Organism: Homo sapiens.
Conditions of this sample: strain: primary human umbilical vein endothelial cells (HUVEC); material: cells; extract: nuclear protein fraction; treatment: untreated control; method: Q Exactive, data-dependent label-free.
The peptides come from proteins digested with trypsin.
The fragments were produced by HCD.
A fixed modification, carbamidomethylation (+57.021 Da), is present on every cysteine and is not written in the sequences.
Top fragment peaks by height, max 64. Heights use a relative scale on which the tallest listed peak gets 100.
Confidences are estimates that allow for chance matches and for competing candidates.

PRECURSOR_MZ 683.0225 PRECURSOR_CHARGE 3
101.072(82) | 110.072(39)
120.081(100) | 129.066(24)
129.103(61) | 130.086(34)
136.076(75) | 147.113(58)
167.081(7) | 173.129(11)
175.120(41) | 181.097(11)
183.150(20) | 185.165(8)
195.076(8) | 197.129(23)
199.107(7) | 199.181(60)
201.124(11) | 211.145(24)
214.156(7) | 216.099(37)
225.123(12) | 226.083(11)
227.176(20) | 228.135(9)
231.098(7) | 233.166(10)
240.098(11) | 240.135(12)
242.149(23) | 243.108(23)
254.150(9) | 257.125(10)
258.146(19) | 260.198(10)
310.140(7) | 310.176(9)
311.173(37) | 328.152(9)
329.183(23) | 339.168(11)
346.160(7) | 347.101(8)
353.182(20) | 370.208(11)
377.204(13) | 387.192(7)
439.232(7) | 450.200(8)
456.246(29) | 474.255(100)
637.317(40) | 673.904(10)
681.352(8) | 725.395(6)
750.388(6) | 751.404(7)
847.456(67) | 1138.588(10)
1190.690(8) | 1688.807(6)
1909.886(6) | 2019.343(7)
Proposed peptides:
1. ISQIQQLNQM[Oxidation]PLYPTEK | 90%
Molecular formula: C90H147N23O29S; Precursor error: +0.0 ppm; Bonds covered: 7 of 16; Protein: RNA helicase aquarius (AQR, O60306); Protein's organism: Homo sapiens
Explained peaks: 101.072 -> imm. Q | 129.103 -> y1-H2O | 130.086 -> y1-NH3 | 136.076 -> imm. Y | 147.113 -> y1 | 173.129 -> a2 | 201.124 -> b2 | 258.146 -> y2-H2O | 310.140 -> int. PTE-H2O | 311.173 -> b3-H2O | 328.152 -> int. PTE | 329.183 -> b3 | 370.208 -> int. QIQ | 377.204 -> y3 | 456.246 -> y4-H2O | 474.255 -> y4 | 637.317 -> y5 | 681.352 -> b6-NH3 | 847.456 -> y7